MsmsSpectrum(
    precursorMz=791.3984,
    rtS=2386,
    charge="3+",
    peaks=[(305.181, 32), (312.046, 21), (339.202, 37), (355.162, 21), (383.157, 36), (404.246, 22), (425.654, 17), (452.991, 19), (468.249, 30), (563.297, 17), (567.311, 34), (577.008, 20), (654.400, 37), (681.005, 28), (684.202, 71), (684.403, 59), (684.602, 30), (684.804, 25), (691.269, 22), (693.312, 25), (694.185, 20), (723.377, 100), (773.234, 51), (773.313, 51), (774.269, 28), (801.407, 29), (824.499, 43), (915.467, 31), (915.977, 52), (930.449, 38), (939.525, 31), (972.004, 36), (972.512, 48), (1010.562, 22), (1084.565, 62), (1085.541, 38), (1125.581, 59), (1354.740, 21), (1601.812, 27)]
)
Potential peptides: {"GM(ox)PQIEVTFDIDADGILHVSAK": 0.99}
PTMs: oxidation on M2; Chemical formula: C104H166N26O35S; Theoretical neutral mass: 2371.1730 Da; Precursor error: +0.2 ppm; Intensity explained: 48%; Cleavages seen: 11 of 21; Protein: Chaperone protein DnaK (dnaK, P0A6Z0); Residues: 468-489; Residues whose order the peaks leave open: G1-M2, P3-Q4, E6-V7, T8-I11, G15-I16, L17-H18, S20-K22
Labelled peaks:
y3: 305.181
internal PQI: 339.202
y4: 404.246
y11(2+): 563.297
internal PQIEV: 567.311
y6: 654.400
y20(3+): 723.377
y15(2+): 801.407
y8: 824.499
y17(2+): 915.467
y9: 939.525
y18(2+): 972.004
y18(2+) iso1: 972.512
y10: 1010.562
y20(2+): 1084.565
y11: 1125.581
y15: 1601.812

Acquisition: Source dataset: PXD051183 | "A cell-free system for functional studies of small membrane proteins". This one is from Escherichia coli. Recorded for this sample: extract: anti-FLAG magnetic bead pull-down. Cleaved with trypsin. Mass spectrometer: Orbitrap Exploris 480.